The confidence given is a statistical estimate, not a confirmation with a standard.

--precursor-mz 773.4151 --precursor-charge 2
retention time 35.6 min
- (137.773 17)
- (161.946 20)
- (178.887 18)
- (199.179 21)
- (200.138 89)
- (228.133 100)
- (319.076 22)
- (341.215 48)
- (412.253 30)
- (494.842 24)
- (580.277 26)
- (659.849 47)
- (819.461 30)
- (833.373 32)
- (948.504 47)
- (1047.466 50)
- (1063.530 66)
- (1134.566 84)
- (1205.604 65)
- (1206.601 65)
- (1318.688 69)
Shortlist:
- [+57.0215]-GILAADESTGSIAKR | 0.35
Observed mass: 1544.816 Da
Interpreted peaks:
- (137.773 17) [?]
- (161.946 20) [?]
- (178.887 18) [?]
- (199.179 21) [?]
- (200.138 89) [a2]
- (228.133 100) [b2]
- (319.076 22) [?]
- (341.215 48) [b3]
- (412.253 30) [b4]
- (494.842 24) [?]
- (580.277 26) [?]
- (659.849 47) [y13^2]
- (819.461 30) [y8]
- (833.373 32) [?]
- (948.504 47) [y9]
- (1047.466 50) [?]
- (1063.530 66) [y10]
- (1134.566 84) [y11]
- (1205.604 65) [y12]
- (1206.601 65) [y12 iso1]
- (1318.688 69) [y13]

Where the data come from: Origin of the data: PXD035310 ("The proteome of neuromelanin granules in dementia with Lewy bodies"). This one is from Homo sapiens. Proteins were digested with trypsin. The spectra come from Orbitrap Fusion Lumos, and fragmentation was by HCD.